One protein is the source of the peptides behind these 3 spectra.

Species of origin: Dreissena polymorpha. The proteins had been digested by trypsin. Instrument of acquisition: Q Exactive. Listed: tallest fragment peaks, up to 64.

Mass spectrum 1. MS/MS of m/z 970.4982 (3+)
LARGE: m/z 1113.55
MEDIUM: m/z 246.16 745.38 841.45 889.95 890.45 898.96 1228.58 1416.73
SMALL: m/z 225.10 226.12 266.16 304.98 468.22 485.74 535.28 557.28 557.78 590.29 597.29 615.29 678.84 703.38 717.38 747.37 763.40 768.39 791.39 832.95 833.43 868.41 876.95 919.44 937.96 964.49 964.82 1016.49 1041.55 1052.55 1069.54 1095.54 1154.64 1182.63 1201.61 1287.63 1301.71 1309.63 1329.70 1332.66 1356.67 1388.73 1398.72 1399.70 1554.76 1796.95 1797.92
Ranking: {"RNFQQAPQVLFSHKDPPSELAGTDAR": "99%"}
Peak assignments: internal-SH (225.10); internal-PQ (226.12); y2 (246.16); internal-HK (266.16); internal-SHKD (468.22); b8(2+) (485.74); b9(2+) (535.28); y11(2+) (557.28); y6 (590.29); y13(2+) (678.84); y7 (703.38); a6 (717.38); b6 (745.38); y14(2+) (747.37); b13-H2O(2+) (768.39); b14-NH3(2+) (832.95); b14(2+) (841.45); b15-H2O(2+) (889.95); b15-NH3(2+) (890.45); b15(2+) (898.96); y9 (919.44); precursor-H2O(3+) (964.49); precursor-NH3(3+) (964.82); y10 (1016.49); b9 (1069.54); y11-H2O (1095.54); y11 (1113.55); a10 (1154.64); b10 (1182.63); y12 (1228.58); a11 (1301.71); b11 (1329.70); b24(2+) (1332.66); y13 (1356.67); a12 (1388.73); b12-H2O (1398.72); b12-NH3 (1399.70); b12 (1416.73)

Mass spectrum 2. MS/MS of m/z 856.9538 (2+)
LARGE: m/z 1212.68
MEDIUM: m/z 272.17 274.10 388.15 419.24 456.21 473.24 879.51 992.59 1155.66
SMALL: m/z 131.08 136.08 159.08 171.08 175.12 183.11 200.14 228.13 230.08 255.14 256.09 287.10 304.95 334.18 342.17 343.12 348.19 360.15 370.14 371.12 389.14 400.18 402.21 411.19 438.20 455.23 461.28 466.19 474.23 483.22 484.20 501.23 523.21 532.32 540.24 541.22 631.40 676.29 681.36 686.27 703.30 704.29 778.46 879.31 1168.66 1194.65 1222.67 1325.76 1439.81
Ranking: {"TGDNIGYITFVLFPR": "99%"}
Peak assignments: a2 (131.08); imm Y (136.08); b2 (159.08); y1 (175.12); internal-NI-CO (200.14); internal-NI (228.13); internal-DN (230.08); y2-NH3 (255.14); b3-H2O (256.09); y2 (272.17); b3 (274.10); internal-GDN (287.10); internal-IGY (334.18); internal-TFV (348.19); a4 (360.15); b4-H2O (370.14); b4-NH3 (371.12); b4 (388.15); internal-GDNI (400.18); y3-NH3 (402.21); y3 (419.24); internal-ITFV (461.28); a5 (473.24); b5-H2O (483.22); b5-NH3 (484.20); b5 (501.23); y4 (532.32); b6-H2O (540.24); b6-NH3 (541.22); y5 (631.40); b7-H2O (703.30); b7-NH3 (704.29); y6 (778.46); y7 (879.51); y8 (992.59); y9 (1155.66); y10 (1212.68); y11 (1325.76); y12 (1439.81)

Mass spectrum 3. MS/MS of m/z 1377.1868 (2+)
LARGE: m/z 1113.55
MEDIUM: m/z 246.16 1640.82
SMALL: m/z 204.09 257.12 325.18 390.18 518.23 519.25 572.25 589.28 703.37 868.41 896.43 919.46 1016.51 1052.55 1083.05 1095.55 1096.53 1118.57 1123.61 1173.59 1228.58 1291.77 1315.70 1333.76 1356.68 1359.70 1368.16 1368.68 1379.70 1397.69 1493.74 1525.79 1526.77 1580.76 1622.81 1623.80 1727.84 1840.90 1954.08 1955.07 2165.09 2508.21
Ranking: {"NFQQAPQVLFSHKDPPSELAGTDAR": "99%"}
Peak assignments: y2 (246.16); internal-QQ (257.12); internal-PQV (325.18); b3 (390.18); b4 (518.23); y5 (519.25); b5-NH3 (572.25); b5 (589.28); y7 (703.37); b8-NH3 (896.43); y9 (919.46); y10 (1016.51); y20(2+) (1083.05); y11-H2O (1095.55); y11-NH3 (1096.53); y11 (1113.55); y21(2+) (1118.57); b10 (1173.59); y12 (1228.58); y13 (1356.68); precursor-H2O(2+) (1368.16); precursor-NH3(2+) (1368.68); b12-H2O (1379.70); b12 (1397.69); y14 (1493.74); b13 (1525.79); y15 (1580.76); b14-H2O (1622.81); b14-NH3 (1623.80); b14 (1640.82); y16 (1727.84); y17 (1840.90); y20 (2165.09); b23 (2508.21)

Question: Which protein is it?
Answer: Arp2/3 complex 34 kDa subunit (DPMN_062582, A0A9D4C9Z3).

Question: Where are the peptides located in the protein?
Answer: RNFQQAPQVLFSHKDPPSELAGTDAR (199-224), NFQQAPQVLFSHKDPPSELAGTDAR (200-224), TGDNIGYITFVLFPR (225-239).

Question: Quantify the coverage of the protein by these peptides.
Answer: 41 of the 308 residues, or 13%.